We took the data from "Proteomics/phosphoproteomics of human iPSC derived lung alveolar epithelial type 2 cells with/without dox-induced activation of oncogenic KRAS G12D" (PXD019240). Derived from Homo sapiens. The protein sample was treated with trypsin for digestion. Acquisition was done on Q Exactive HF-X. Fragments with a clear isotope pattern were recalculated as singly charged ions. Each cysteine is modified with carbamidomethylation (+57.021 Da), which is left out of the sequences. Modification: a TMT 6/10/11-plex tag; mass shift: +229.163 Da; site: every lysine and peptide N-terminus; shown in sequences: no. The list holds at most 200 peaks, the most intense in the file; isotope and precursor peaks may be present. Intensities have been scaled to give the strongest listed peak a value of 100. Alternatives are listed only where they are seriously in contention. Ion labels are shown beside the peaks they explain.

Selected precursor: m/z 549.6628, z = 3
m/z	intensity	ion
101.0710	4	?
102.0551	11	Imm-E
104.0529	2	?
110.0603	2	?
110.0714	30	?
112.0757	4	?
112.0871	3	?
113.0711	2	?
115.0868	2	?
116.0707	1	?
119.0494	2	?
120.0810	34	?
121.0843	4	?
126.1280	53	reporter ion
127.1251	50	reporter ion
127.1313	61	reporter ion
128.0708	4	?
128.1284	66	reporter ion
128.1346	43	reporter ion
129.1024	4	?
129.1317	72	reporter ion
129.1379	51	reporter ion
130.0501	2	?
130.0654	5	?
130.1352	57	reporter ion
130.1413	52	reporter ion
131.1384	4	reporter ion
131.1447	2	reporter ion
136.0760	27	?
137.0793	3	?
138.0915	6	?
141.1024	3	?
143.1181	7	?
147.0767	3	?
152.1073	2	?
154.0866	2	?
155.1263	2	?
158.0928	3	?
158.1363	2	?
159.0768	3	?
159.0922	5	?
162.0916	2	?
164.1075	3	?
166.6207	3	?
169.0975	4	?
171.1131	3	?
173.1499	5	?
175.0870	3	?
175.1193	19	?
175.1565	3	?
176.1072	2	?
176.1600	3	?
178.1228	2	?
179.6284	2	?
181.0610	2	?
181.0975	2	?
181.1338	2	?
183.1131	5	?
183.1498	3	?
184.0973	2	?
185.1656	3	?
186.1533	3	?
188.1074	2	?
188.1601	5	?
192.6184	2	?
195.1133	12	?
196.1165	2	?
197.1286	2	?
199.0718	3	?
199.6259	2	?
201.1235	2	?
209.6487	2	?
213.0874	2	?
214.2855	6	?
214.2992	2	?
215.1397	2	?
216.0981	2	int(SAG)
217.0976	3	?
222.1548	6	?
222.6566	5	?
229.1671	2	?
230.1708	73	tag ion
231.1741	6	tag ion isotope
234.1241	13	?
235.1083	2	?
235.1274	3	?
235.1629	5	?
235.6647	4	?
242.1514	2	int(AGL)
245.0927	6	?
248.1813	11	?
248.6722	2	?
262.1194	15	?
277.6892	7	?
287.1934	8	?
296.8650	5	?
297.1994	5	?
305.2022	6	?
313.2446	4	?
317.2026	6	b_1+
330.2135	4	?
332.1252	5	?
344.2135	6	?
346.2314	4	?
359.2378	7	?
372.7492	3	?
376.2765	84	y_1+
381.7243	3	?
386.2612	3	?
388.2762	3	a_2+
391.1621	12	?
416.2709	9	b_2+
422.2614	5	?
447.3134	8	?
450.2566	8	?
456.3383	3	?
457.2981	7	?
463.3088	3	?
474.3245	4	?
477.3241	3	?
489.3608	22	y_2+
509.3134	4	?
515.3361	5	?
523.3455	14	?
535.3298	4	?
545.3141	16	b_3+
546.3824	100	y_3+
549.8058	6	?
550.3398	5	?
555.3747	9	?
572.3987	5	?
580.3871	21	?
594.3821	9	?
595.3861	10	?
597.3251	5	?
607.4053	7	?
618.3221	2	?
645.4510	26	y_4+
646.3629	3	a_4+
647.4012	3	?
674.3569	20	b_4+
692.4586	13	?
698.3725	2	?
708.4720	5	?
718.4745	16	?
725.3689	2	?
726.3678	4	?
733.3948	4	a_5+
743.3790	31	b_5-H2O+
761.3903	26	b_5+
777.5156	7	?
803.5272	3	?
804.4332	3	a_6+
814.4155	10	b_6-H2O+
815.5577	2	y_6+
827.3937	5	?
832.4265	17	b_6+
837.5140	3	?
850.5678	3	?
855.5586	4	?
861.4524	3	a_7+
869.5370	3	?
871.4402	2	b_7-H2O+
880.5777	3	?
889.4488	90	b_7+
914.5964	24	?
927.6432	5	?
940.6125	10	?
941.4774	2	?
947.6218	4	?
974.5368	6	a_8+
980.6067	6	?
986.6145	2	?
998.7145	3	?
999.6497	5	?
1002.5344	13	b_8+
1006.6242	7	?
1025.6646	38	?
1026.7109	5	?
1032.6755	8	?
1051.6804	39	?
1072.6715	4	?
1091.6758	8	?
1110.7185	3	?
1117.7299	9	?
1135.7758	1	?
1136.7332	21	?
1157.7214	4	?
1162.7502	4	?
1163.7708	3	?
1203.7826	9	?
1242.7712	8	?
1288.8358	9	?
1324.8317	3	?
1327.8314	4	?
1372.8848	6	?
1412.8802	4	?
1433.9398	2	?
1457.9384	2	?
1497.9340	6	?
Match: SVEESAGLVGLK (99%)
Elemental formula: C67[13C]8H129N15[15N]2O23
Calculated mass: 1645.9656 Da
Mass error: +0.6 ppm
Explained intensity: 54%
Bond coverage: 11 of 11
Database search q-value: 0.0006
Organism: Homo sapiens
Neutral mass: 1645.967 Da